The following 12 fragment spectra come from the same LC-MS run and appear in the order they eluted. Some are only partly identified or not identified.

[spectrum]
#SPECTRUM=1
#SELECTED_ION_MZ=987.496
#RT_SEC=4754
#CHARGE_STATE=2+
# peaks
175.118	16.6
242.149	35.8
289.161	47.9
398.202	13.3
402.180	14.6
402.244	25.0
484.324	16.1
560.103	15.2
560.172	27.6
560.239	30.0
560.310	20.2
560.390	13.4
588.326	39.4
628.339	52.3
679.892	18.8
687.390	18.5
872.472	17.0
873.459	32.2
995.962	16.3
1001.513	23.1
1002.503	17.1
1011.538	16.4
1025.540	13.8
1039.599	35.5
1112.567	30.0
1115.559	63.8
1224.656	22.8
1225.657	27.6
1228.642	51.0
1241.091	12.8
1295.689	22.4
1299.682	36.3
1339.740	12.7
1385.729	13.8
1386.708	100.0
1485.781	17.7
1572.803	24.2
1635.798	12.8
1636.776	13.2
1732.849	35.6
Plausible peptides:
1) IQC(cam)SVSALNQ(deam)GQVWIGGR (confidence 65%)
2) IQC(cam)SVSALNQGQ(deam)VWIGGR (confidence 30%)
Peaks accounted for for the leading candidate:
y13+	1386.708
y10+	1115.559
y11+	1228.642
y3+	289.161
y5+	588.326
y12+	1299.682
b2+	242.149
y16+	1732.849
y4+	402.244
y15+	1572.803
y9+	1001.513
y6+	687.390
y14+	1485.781
y8+	872.472
y1+	175.118
b3+	402.180

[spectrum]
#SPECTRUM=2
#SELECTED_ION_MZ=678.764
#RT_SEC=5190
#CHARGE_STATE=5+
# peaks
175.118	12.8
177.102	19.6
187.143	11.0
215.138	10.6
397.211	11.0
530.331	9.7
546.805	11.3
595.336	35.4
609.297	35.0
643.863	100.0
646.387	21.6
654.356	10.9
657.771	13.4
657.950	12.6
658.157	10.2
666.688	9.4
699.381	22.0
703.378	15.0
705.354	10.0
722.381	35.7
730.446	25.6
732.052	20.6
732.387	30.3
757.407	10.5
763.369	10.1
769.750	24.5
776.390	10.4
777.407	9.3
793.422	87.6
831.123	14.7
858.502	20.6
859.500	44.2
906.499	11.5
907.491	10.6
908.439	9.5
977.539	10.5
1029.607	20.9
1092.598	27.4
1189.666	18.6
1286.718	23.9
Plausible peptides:
1) (ac)-M(ox)NPLGSGLALAISHASHFLQPPPHQSIIIER (confidence 90%)
Peaks accounted for:
y11++	643.863
y21+++	793.422
y10++	595.336
y19+++ M+1	732.387
y6+	730.446
y20+++	769.750
y11+	1286.718
y12-NH3++	699.381
y7+	858.502
y19+++	732.052
y10+	1189.666
y22+++	831.123
y1+	175.118
y15++	906.499
y9++	546.805
y8-H2O+	977.539
y4+	530.331

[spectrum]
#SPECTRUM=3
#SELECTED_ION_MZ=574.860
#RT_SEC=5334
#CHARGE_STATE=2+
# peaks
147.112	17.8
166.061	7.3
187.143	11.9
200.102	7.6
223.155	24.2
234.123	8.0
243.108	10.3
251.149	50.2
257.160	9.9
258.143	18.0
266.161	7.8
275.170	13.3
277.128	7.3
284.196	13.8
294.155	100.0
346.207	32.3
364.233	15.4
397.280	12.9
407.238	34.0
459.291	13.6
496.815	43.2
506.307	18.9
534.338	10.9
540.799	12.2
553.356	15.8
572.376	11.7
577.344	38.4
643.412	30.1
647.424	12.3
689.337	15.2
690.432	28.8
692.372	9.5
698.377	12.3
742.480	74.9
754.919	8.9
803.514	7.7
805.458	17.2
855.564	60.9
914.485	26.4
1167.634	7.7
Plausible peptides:
1) (carb)-LHIVALIAQK (confidence 99%)
Peaks accounted for:
b2+	294.155
y7+	742.480
y8+	855.564
int HI	251.149
y9++	496.815
b5+	577.344
b3+	407.238
y3+	346.207
y6+	643.412
b6+	690.432
int HI-CO	223.155
b4+	506.307
y2-NH3+	258.143
y1+	147.112
int IVA	284.196
y4+	459.291
y2+	275.170
int IVAL	397.280
y5+	572.376
y2-H2O+	257.160
a2+	266.161
b7+	803.514
int AQ	200.102

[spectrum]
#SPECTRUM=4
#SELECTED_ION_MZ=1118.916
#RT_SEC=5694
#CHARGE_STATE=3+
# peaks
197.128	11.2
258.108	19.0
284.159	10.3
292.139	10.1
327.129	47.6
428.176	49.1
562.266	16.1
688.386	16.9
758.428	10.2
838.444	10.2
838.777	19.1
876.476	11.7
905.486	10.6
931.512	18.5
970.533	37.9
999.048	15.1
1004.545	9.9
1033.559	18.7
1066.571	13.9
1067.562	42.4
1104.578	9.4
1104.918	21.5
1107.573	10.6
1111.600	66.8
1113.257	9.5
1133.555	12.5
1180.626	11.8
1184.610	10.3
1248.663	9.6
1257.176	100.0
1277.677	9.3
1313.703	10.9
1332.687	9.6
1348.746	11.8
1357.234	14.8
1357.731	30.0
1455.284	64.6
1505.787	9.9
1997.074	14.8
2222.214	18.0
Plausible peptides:
1) (carb)-DVSTPVSLPGHPQPFFYSLQSLRPSQVTVK (confidence 90%)
Peaks accounted for:
y22++	1257.176
y19++	1111.600
y26++	1455.284
b4-H2O+	428.176
b3-H2O+	327.129
y24++ M+1	1357.731
b2+	258.108
y19+	2222.214
y17++	999.048
y24++	1357.234
y17+	1997.074
b11+	1133.555
int PV	197.128
y23++	1313.703
int PVS	284.159
y7+	758.428
int PGH	292.139
y27++	1505.787
y22-NH3++	1248.663
precursor-NH3+++	1113.257

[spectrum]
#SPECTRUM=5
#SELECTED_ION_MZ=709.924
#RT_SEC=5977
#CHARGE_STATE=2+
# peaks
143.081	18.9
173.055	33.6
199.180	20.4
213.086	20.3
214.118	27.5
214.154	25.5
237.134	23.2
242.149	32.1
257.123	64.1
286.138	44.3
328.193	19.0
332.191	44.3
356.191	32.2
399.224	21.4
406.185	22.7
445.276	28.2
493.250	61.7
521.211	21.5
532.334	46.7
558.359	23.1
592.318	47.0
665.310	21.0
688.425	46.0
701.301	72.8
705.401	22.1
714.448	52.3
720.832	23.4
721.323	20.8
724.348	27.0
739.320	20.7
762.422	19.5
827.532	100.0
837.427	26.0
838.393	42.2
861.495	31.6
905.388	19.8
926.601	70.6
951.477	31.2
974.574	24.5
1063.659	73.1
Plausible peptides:
1) (carb)-VNVHVLGVLLGQK (confidence 99%)
Peaks accounted for:
y8+	827.532
y10+	1063.659
y9+	926.601
b2+	257.123
b4+	493.250
y7+	714.448
b5+	592.318
y10++	532.334
y3+	332.191
b3+	356.191
b8+	861.495
y4+	445.276
int NV	214.118
b9+	974.574
int VH	237.134
y5+	558.359
b6+	705.401
b7+	762.422
a3+	328.193
b1+	143.081

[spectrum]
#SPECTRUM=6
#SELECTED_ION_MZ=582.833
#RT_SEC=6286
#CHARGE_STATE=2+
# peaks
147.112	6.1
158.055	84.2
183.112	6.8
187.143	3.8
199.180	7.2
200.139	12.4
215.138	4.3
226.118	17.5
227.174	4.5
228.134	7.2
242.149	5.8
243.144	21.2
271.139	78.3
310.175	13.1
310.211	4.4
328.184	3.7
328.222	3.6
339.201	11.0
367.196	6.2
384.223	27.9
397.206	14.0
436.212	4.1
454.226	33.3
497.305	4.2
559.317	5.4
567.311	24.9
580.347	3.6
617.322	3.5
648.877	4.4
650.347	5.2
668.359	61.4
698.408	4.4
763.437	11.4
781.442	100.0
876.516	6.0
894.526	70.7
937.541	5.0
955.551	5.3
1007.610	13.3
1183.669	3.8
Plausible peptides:
1) (carb)-NILLTIGSYK (confidence 99%)
Peaks accounted for:
y7+	781.442
b1+	158.055
b2+	271.139
y8+	894.526
y6+	668.359
y4+	454.226
b3+	384.223
y5+	567.311
a2+	243.144
y3+	397.206
y9+	1007.610
y2+	310.175
y7-H2O+	763.437
int IL-CO	199.180
b3-NH3+	367.196
y1+	147.112
y8-H2O+	876.516
y6-H2O+	650.347
int IL	227.174
int LLT-H2O	310.211
int LT	215.138
b4+	497.305
int LT-CO	187.143
int LLT	328.222
b5-H2O+	580.347

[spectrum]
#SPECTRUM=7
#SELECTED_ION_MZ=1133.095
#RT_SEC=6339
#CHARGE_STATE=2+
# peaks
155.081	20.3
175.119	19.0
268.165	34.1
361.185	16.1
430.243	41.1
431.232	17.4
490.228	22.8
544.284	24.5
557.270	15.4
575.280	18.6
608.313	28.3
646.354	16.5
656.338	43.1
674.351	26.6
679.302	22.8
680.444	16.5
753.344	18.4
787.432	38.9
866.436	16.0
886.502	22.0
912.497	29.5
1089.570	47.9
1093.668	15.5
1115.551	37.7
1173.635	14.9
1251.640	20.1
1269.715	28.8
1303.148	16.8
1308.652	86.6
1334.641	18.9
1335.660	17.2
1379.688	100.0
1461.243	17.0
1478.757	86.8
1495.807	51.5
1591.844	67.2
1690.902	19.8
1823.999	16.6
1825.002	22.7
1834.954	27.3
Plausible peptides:
1) PGLYGSVIVAGGNTLIQSFTDR (confidence 99%)
Peaks accounted for:
y13+	1379.688
y14+	1478.757
y12+	1308.652
y15+	1591.844
b16-NH3+	1495.807
b7-H2O+	656.338
b8+	787.432
b3+	268.165
y18+	1834.954
b7+	674.351
b9+	886.502
b2+	155.081
y11+	1251.640
y16+	1690.902
y1+	175.119
b6+	575.280
y6+	753.344
b4+	431.232
a7+	646.354
y7+	866.436
b6-H2O+	557.270

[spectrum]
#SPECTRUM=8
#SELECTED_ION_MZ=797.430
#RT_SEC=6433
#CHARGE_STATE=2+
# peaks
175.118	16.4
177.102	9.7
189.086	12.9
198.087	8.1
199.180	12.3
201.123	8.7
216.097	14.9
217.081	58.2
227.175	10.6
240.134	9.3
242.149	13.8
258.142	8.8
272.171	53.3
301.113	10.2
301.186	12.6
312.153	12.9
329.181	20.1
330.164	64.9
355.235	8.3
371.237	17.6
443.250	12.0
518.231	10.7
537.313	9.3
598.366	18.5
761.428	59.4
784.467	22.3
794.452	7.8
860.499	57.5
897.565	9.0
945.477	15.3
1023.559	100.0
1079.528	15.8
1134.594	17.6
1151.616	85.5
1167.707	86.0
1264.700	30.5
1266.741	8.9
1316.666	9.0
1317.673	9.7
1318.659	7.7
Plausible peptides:
1) SQ(deam)LLQYVYNLVPR (confidence 99%)
Peaks accounted for:
y8+	1023.559
y9+	1151.616
b3+	330.164
y6+	761.428
b2+	217.081
y7+	860.499
y2+	272.171
y10+	1264.700
y5+	598.366
y9-NH3+	1134.594
y3+	371.237
y1+	175.118
int LQ	242.149
a2+	189.086
b3-H2O+	312.153
int LL-CO	199.180
b4+	443.250
int LL	227.175
int LLQ	355.235

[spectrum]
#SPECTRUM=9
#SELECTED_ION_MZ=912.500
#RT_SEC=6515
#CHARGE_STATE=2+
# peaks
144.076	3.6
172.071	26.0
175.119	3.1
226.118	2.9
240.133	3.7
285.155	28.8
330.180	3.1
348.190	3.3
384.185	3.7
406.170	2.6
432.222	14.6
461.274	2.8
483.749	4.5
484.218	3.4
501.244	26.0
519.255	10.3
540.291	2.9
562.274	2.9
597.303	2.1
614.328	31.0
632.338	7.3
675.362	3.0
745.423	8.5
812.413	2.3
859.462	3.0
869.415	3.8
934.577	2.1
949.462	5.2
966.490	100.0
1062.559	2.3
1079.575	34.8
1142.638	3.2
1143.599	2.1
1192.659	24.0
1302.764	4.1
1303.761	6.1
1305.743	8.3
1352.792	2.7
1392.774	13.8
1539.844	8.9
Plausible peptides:
1) (carb)-QIFSLIIPGHINC(cam)IR (confidence 99%)
Peaks accounted for:
y8+	966.490
y9+	1079.575
b5-H2O+	614.328
b2+	285.155
b4-H2O+	501.244
b1+	172.071
y10+	1192.659
b3+	432.222
y12+	1392.774
b4+	519.255
y13+	1539.844
b6+	745.423
y11+	1305.743
b5+	632.338
y8-NH3+	949.462
y8++	483.749
a1+	144.076
int IFS	348.190
y1+	175.119
int IFS-H2O	330.180
y5+	675.362
y4+	562.274
y9++	540.291
int IFSL	461.274
y6+	812.413

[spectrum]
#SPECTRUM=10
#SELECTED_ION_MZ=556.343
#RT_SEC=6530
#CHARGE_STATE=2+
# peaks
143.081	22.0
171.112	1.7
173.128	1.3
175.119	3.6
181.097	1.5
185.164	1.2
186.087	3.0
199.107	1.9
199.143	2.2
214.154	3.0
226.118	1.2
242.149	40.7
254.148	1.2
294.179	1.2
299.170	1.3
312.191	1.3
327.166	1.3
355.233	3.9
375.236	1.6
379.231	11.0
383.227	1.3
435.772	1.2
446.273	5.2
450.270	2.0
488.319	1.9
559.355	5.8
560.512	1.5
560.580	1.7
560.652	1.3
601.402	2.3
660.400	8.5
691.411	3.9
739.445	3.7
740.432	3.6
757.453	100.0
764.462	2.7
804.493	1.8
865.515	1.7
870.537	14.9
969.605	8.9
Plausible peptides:
1) (carb)-VVLPTLASLR (confidence 99%)
Peaks accounted for:
y7+	757.453
b2+	242.149
b1+	143.081
y8+	870.537
y7++	379.231
y9+	969.605
y6+	660.400
y5+	559.355
y4+	446.273
b3+	355.233
y7-H2O+	739.445
y1+	175.119
y7-NH3+	740.432
a2+	214.154
int PT	199.107
int PT-CO	171.112
y3+	375.236
int PT-H2O	181.097
int PTLA	383.227
int LPT	312.191
int LPT-H2O	294.179
y8++	435.772

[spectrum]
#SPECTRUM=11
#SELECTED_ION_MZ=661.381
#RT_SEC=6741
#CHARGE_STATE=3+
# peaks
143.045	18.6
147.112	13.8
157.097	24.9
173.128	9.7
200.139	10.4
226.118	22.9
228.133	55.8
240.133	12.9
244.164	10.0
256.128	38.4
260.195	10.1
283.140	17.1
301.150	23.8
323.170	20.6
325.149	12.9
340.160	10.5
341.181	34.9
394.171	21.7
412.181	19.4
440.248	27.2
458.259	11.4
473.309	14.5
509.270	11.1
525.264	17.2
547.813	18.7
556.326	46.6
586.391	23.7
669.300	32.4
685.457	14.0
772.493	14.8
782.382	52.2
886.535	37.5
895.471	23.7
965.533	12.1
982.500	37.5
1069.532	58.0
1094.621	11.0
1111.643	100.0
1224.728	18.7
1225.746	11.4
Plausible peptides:
1) (carb)-ITTVNSVLPQNSVLGGVLK (confidence 99%)
Peaks accounted for:
y11+	1111.643
int LGG	228.133
y11++	556.326
y9+	886.535
b3-H2O+	341.181
b4-H2O+	440.248
b1+	157.097
int VNS	301.150
y6+	586.391
int PQ	226.118
y11-NH3++	547.813
y12+	1224.728
int VNS-H2O	283.140
y8+	772.493
y5+	473.309
y7+	685.457
y1+	147.112
b2-H2O+	240.133
b4+	458.259
y11-NH3+	1094.621
int PQN	340.160
y2+	260.195

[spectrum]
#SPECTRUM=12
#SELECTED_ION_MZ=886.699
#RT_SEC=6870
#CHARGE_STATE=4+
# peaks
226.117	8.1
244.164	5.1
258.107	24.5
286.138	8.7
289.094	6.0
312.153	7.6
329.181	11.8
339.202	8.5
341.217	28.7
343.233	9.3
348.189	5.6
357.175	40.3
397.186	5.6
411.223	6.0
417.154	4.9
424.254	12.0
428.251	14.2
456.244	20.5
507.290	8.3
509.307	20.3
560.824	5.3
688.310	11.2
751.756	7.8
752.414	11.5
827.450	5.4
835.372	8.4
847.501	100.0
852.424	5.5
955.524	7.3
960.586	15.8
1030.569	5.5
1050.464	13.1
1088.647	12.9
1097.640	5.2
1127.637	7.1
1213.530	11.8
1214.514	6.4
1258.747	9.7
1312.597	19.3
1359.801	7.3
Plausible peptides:
1) AGEVVPPAMYQFSQYVC(cam)QQTGLQIPQLPAPPK with an M+1 precursor (confidence 80%)
Peaks accounted for:
y8+	847.501
b4+	357.175
y3+	341.217
b3+	258.107
b5+	456.244
y5+	509.307
y9+	960.586
a5+	428.251
y10+	1088.647
y8++	424.254
a4+	329.181
int PPAMYQ	688.310
y12+	1258.747
int GEV	286.138
int QIP	339.202
int PQLPA	507.290
int PQ	226.117
y13+	1359.801
int C(cam)Q	289.094
int PPAM	397.186
b9+	852.424
y2+	244.164
int C(cam)QQ	417.154

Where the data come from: The biological source of the sample is Homo sapiens. Proteolysis was carried out with trypsin. Tandem mass spectra were obtained by HCD.